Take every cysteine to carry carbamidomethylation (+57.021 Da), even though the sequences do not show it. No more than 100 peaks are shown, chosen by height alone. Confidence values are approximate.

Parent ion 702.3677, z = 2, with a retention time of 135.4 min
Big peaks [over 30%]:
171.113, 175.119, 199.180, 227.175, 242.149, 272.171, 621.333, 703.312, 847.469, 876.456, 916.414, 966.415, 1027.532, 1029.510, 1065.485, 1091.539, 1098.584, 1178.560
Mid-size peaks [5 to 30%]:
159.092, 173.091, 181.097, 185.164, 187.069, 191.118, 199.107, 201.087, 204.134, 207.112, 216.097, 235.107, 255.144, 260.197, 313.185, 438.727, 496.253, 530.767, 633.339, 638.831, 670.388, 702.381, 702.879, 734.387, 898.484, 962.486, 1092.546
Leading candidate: AGLAEDLTM(ox)TLPR
Reliability: 90%
Chemical formula: C59H102N16O21S | Theoretical neutral mass: 1402.7126 Da | Share of listed intensity explained: 33% | Bonds covered: 8 of 12 | Source protein: serine-type D-Ala-D-Ala carboxypeptidase (dacC, G3XD74) | Neutral mass: 1402.721 Da | Order not shown by the fragments: A1-L3, M9-L11
Annotated peaks: y1 = 175.119, b3 = 242.149, y2-NH3 = 255.144, y2 = 272.171, b4 = 313.185, y5 = 633.339, y6-CH4SO = 670.388, y6 = 734.387, y7 = 847.469, y8 = 962.486, y9 = 1091.539, y9 M+1 = 1092.546, y10-CH4SO = 1098.584

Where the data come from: Species sampled: Pseudomonas aeruginosa PAO1. Recorded for this sample: material: cells; medium: M9 minimal medium; time: 16 h (mid-log phase). Cleavage enzyme: trypsin. The data come from Q Exactive.